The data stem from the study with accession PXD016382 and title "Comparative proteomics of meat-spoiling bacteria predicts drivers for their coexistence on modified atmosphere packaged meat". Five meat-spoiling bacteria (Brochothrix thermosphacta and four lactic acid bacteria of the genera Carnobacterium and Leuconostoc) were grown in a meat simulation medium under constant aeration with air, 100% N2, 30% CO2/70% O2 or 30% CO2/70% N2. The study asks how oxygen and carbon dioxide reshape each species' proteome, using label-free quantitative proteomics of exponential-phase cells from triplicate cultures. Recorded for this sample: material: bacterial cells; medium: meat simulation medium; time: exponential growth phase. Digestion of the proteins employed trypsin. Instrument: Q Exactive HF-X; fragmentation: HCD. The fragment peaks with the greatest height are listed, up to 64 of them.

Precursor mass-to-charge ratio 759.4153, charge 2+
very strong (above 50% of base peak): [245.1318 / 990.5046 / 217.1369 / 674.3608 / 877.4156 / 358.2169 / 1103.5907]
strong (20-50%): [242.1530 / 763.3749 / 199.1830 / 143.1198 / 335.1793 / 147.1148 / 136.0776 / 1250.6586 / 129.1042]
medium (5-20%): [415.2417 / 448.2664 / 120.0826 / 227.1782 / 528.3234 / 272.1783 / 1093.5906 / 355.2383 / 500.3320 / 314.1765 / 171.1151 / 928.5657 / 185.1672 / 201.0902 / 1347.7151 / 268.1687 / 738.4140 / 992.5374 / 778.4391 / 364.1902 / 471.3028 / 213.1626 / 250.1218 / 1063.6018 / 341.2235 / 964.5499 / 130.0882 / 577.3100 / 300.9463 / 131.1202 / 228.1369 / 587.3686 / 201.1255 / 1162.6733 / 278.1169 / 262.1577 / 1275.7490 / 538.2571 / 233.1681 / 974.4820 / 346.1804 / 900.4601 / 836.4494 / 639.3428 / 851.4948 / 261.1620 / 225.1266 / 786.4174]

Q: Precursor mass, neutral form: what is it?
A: By the relation M = (m/z − 1.00728) × 2, M is 1516.816 Da.

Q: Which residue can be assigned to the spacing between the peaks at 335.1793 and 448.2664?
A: The residue mass of leucine or isoleucine (L/I) is 113.0841, which matches the gap of 113.0871.

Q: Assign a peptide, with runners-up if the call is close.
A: GLPFLLNGEEIGMK
Estimated confidence: 0.99
Runners-up: -

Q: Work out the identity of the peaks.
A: 120.0826 Imm-F, 129.1042 y1-18, 130.0882 y1-17, 143.1198 a2, 147.1148 y1, 171.1151 b2, 199.1830 internal-LL-28, 217.1369 internal-PF-28, 227.1782 internal-LL, 228.1369 internal-LN, 233.1681 internal-FL-28, 245.1318 internal-PF, 261.1620 internal-FL, 268.1687 b3, 335.1793 y3, 341.2235 internal-LLN, 358.2169 internal-LPF, 415.2417 b4, 448.2664 y4, 471.3028 internal-LPFL, 500.3320 a5, 528.3234 b5, 577.3100 y5, 674.3608 y12^2, 763.3749 y7, 877.4156 y8, 990.5046 y9, 1103.5907 y10, 1250.6586 y11, 1347.7151 y12

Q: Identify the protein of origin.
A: Alpha-glucosidase (RAK27_08045, A0AAW9K5S9, Carnobacterium maltaromaticum), residues 370 to 383.